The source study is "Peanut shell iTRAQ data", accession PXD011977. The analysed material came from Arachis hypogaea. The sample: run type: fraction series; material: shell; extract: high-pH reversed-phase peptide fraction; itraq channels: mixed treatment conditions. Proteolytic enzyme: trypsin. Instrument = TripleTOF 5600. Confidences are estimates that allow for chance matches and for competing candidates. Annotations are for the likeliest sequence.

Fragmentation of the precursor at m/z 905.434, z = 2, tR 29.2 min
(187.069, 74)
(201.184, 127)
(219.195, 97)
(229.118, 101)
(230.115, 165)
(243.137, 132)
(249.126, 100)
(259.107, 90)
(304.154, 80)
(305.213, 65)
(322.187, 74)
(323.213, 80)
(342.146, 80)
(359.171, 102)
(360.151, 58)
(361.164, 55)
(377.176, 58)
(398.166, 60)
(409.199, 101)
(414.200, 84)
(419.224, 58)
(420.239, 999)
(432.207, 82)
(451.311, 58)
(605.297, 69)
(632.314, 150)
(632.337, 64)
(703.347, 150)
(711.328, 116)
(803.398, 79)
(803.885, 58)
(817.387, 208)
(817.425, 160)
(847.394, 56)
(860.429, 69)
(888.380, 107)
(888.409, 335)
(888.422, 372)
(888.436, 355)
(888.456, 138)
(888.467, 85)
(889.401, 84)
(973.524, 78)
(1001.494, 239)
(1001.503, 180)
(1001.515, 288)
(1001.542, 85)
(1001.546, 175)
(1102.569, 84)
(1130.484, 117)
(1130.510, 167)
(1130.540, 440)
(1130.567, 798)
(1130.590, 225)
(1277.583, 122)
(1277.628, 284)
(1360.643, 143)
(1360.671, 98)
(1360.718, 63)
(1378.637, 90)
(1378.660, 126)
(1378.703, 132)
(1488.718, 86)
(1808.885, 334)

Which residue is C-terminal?
That is glycine (G).

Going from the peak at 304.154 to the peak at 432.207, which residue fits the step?
Spacing 128.053 -> glutamine (Q), residue mass 128.059.

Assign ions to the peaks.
[(187.069, "y2-H2O"), (304.154, "y3"), (305.213, "intact tag"), (398.166, "int. PDAN"), (414.200, "y4-H2O"), (420.239, "b1"), (432.207, "y4"), (632.314, "b3"), (703.347, "b4"), (817.387, "b5"), (888.436, "b6"), (973.524, "a7"), (1001.515, "b7"), (1102.569, "a8"), (1130.567, "b8"), (1277.628, "b9"), (1360.671, "b10-H2O"), (1378.660, "b10"), (1488.718, "b11-H2O")]

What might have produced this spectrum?
  (itraq8)-DPDANALEFTQVEG: almost certain, 99%

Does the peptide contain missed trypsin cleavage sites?
Zero.